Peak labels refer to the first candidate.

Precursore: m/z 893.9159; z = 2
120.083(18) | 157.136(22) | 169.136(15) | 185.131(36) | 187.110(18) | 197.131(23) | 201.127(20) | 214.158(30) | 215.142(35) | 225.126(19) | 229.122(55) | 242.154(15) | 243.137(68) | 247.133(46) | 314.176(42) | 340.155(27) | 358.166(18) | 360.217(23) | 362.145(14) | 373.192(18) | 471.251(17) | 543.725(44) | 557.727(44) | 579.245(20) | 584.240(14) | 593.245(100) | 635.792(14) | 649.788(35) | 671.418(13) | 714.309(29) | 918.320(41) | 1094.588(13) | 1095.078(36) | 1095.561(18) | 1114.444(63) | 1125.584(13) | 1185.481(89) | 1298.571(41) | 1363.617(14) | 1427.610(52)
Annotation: 247.133 y2 +DL; 360.217 y3 +I; 362.145 b3 +DVM[Oxidation]; 918.320 b8; 1114.444 b10 +PV; 557.727 b10++; 1185.481 b11 +A; 593.245 b11++; 1298.571 b12 +L; 649.788 b12++; 1427.610 b13 +E; 714.309 b13++; 229.122 y2-H2O; 471.251 y4-H2O; 584.240 b11-H2O++; 1363.617 b13-CH4SO; 187.110 a2; 157.136 int. AL-CO; 169.136 int. PV-CO; 185.131 int. AL; 197.131 int. PV; 215.142 int. LE-CO; 225.126 int. LE-H2O; 243.137 int. LE; 314.176 int. ALE; 340.155 int. EID-H2O; 358.166 int. EID
Ranking:
  DVM[Oxidation]GSDHC[Carbamidomethyl]PVALEIDL | fairly confident, 90%
PTMs: oxidation on M3 and carbamidomethylation on C8; Cleavages seen: 7 of 15; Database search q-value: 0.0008; From protein: Apurinic/apyrimidinic endonuclease (xth, A0A1D2LXK3); Protein positions: 236-251; Measured neutral mass: 1785.817 Da

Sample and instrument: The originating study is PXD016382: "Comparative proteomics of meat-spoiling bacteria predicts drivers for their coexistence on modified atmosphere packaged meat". Recorded for this sample: material: bacterial cells; medium: meat simulation medium; time: exponential growth phase. Proteins were proteolysed with trypsin. Which instrument and fragmentation? Q Exactive HF-X and HCD.